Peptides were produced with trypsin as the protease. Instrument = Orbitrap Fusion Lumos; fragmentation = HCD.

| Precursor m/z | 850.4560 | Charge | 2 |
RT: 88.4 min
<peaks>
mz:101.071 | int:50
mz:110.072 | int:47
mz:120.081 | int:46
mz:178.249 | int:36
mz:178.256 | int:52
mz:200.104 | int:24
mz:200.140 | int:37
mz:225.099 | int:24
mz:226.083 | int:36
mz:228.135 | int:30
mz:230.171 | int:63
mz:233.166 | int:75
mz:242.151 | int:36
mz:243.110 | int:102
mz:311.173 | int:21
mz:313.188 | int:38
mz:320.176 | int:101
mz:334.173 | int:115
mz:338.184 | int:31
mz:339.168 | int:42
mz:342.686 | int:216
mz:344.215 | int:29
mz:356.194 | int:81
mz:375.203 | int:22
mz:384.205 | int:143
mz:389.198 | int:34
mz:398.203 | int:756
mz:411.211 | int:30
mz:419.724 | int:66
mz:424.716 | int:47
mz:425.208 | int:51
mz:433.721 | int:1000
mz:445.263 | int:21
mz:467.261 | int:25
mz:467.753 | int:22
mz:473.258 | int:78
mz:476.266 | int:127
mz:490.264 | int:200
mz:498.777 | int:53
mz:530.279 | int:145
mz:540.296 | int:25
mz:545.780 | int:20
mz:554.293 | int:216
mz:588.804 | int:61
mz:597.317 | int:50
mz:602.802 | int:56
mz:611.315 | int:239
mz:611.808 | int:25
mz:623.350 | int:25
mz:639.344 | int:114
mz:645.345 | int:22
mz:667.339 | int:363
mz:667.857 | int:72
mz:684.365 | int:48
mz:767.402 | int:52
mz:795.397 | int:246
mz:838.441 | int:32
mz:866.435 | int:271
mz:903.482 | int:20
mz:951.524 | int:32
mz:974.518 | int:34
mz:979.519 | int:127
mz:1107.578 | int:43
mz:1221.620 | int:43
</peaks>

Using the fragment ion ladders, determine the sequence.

Charge 2+ and m/z 850.4560 put the neutral mass of the precursor at 1698.897 Da.

b-ion ladder, read starting at the N-terminus, from a single proton (1.007):
b1 344.215: +343.208 = N with the terminal +229.16
b2 473.258: +129.043 = E
b3 530.279: +57.021 = G
b4 667.339: +137.060 = H
b5 795.397: +128.058 = Q
b6 866.435: +71.038 = A
b7 979.519: +113.084 = L/I
b8 1107.578: +128.059 = Q
b9 1221.620: +114.042 = N
From the end of the b ladder to the whole peptide (MH+, less water): 460.27 = residues not identified by this step

Sequence with mass gaps: (+229.16)-NEGHQALQN{460.27}. Mass does not tell L from I, so L stands for either.

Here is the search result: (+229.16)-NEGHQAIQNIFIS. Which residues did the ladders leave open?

Gap 460.27 -> IFIS (460.269)
Peptide mass: 1698.889 Da (calculated).

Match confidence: near certain
What each peak is: imm Q at 101.071, imm H at 110.072, imm F at 120.081, QA internal at 200.104, NI-28 internal at 200.140, NI internal at 228.135, cleaved tag at 230.171, IQ internal at 242.151, QN internal at 243.110, QAI internal at 313.188, b1 at 344.215, IQN internal at 356.194, NIF internal at 375.203, b6-18^2+ at 424.716, b6-17^2+ at 425.208, b6^2+ at 433.721, a2 at 445.263, b2 at 473.258, b7^2+ at 490.264, b3 at 530.279, b8-17^2+ at 545.780, b8^2+ at 554.293, b9-17^2+ at 602.802, b9^2+ at 611.315, a4 at 639.344, b4 at 667.339, b10^2+ at 667.857, a5 at 767.402, b5 at 795.397, a6 at 838.441, b6 at 866.435, a7 at 951.524, b7 at 979.519, b8 at 1107.578, b9 at 1221.620